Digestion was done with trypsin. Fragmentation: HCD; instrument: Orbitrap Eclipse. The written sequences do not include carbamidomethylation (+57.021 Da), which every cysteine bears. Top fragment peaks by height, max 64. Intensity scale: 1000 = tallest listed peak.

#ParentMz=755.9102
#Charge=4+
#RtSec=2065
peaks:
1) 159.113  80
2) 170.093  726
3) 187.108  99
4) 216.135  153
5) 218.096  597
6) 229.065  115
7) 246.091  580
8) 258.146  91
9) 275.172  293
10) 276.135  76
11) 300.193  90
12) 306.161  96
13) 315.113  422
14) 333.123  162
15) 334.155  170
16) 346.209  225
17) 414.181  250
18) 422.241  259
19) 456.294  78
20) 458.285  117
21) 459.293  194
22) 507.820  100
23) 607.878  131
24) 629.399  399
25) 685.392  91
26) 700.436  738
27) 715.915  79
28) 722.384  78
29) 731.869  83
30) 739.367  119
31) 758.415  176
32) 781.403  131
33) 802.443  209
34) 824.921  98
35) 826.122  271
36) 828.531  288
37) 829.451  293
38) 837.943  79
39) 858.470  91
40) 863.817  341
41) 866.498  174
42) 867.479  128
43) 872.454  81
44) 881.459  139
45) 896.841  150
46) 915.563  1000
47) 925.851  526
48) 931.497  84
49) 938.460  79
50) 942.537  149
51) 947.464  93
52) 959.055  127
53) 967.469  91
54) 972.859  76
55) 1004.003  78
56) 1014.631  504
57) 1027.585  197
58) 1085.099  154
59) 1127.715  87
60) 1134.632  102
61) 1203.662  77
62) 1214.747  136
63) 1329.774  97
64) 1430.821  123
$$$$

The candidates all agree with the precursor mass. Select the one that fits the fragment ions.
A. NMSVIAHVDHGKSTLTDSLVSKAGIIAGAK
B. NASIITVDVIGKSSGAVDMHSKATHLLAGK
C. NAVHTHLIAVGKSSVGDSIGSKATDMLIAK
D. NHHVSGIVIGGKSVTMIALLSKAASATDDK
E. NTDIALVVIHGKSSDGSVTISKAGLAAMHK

Choose A, NMSVIAHVDHGKSTLTDSLVSKAGIIAGAK. Number of matched b and y ions: 33 for A, 1 for B, 1 for C, 0 for D and 0 for E.

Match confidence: 99%
Peak annotations:
* 275.172 = y3
* 346.209 = y4
* 459.293 = y5
* 629.399 = y7
* 700.436 = y8
* 828.531 = y9
* 915.563 = y10
* 458.285 = y10++
* 1014.631 = y11
* 507.820 = y11++
* 1127.715 = y12
* 1214.747 = y13
* 607.878 = y13++
* 1329.774 = y14
* 1430.821 = y15
* 715.915 = y15++
* 866.498 = y18++
* 959.055 = y20++
* 1027.585 = y21++
* 685.392 = y21+++
* 1085.099 = y22++
* 1134.632 = y23++
* 802.443 = y24+++
* 826.122 = y25+++
* 863.817 = y26+++
* 896.841 = y27+++
* 925.851 = y28+++
* 246.091 = b2
* 333.123 = b3
* 967.469 = b9
* 739.367 = b14++
* 947.464 = b18++
* 1004.003 = b19++
* 258.146 = y3-NH3
* 229.065 = b2-NH3
* 315.113 = b3-H2O
* 414.181 = b4-H2O
* 938.460 = b18-H2O++
* 218.096 = a2
* 159.113 = internal SV-CO
* 187.108 = internal SV
* 216.135 = internal KS
* 300.193 = internal SVI